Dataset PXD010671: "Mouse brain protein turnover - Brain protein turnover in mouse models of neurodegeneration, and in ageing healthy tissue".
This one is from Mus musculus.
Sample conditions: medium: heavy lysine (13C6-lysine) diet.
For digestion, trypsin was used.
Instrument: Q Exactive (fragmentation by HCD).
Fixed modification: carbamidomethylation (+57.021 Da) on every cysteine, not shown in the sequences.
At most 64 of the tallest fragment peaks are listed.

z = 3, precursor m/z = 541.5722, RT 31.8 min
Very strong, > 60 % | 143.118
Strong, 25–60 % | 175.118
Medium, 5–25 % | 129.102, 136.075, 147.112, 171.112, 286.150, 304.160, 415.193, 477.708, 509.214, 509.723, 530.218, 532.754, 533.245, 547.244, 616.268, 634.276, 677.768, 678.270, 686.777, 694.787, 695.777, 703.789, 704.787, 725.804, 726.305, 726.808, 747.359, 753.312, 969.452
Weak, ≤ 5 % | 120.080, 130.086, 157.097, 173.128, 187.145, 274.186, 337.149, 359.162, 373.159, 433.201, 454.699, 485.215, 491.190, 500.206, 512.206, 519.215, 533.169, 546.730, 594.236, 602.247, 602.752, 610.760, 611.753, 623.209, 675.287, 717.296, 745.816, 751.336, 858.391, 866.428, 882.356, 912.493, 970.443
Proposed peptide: AVTEQGHELSNEER, carrying an aluminium ion in place of three protons (+23.958 Da) at an undetermined site
Probability: 90%
Could also be: -
Protein's organism: Mus musculus
Observed mass: 1621.695 Da
Annotation:
143.118,a2
171.112,b2
175.118,y1
286.150,y2-H2O
304.160,y2
415.193,y3-H2O
433.201,y3
519.215,y8^2
530.218,y4-NH3
547.244,y4
602.752,y10-H2O^2
611.753,y10^2
616.268,y5-H2O
634.276,y5
747.359,y6
882.356,y7-H2O